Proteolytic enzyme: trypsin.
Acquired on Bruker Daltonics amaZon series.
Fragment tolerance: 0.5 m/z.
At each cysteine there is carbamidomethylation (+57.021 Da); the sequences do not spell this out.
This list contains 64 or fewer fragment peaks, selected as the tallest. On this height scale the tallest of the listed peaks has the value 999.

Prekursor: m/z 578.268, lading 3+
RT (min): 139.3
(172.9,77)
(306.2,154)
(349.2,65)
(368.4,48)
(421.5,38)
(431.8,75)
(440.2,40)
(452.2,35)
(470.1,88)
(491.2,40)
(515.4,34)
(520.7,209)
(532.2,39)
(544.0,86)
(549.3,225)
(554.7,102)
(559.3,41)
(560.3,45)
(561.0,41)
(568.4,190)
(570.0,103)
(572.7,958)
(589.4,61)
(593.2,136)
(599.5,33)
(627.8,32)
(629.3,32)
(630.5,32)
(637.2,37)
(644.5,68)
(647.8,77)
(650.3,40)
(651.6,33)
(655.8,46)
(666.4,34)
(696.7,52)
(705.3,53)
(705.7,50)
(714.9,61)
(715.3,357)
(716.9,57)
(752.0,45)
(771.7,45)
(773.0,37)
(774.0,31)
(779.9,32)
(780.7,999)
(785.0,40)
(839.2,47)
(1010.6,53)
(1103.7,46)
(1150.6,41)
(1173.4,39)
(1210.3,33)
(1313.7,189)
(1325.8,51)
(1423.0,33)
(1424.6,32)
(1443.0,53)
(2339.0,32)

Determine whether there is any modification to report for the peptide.
No reportable modification.

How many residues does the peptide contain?
Peptide length = 14 residues.

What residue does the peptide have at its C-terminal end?
R, that is, arginine.

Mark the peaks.
306.2 y2 +MR, 549.3 y4 +QD, 470.1 y7++ +KDF, 544.0 y8++ +F, 715.3 y11++ +DEV, 554.7 y13+++ +TM, 172.9 b2 +AT, 779.9 b13++, 532.2 y4-NH3, 629.3 b6-H2O, 647.8 b11-H2O++, 705.3 b12-H2O++, 593.2 b10++ or y9++, 572.7 parent-H2O+++

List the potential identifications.
ATMDEVFKDFQDMR
Match confidence: 99%

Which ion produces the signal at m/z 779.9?
m/z 779.9, ion b13++, the first 13 residues (ATMDEVFKDFQDM), charge 2+.